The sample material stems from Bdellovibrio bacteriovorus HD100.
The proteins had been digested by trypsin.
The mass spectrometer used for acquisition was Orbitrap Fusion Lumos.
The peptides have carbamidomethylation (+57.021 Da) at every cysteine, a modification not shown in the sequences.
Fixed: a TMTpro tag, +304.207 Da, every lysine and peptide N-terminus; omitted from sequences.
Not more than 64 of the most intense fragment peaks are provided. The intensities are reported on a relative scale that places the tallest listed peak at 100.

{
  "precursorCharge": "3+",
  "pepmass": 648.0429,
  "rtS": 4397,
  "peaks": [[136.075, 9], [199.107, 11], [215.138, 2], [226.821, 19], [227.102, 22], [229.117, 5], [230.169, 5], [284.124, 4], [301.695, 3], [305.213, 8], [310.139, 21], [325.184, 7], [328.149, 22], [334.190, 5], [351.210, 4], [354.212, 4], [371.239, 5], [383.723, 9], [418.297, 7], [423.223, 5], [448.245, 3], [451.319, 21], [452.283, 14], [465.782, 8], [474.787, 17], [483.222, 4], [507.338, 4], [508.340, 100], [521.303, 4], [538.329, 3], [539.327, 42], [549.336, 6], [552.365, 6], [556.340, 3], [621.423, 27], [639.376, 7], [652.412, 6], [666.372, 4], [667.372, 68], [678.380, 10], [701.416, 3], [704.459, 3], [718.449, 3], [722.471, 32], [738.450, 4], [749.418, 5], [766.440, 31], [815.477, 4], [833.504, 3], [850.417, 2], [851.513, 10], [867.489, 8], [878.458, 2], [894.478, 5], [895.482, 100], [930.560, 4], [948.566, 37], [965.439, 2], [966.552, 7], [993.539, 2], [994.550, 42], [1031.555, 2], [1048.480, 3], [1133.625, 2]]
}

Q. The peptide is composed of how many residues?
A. Residues: 12.

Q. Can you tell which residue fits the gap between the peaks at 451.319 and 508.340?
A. The gap amounts to 57.021; the matching residue is glycine (G) at residue mass 57.021.

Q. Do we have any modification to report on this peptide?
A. No, none.

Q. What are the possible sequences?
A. FSQVEVPETLGK (very high)

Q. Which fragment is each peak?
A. 199.107 (internal PE-CO), 215.138 (internal TL), 227.102 (internal PE), 229.117 (internal VE), 305.213 (tag ion), 310.139 (internal PET-H2O), 328.149 (internal PET), 451.319 (y1), 452.283 (b1), 465.782 (y6-H2O++), 474.787 (y6++), 508.340 (y2), 521.303 (b2-H2O), 621.423 (y3), 639.376 (a3), 667.372 (b3), 704.459 (y4-H2O), 722.471 (y4), 738.450 (a4), 749.418 (b4-NH3), 766.440 (b4), 833.504 (y5-H2O), 851.513 (y5), 867.489 (a5), 878.458 (b5-NH3), 895.482 (b5), 930.560 (y6-H2O), 948.566 (y6), 966.552 (a6), 994.550 (b6)

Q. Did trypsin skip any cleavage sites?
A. Count: 0.

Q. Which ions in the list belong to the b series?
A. b1, b3, b4, b5 and b6.

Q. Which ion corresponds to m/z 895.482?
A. The peak at m/z 895.482 belongs to b5, i.e. the first 5 residues (FSQVE), charge 1+.

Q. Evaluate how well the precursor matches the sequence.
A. theoretical_mz=648.0429; error=0.0 ppm.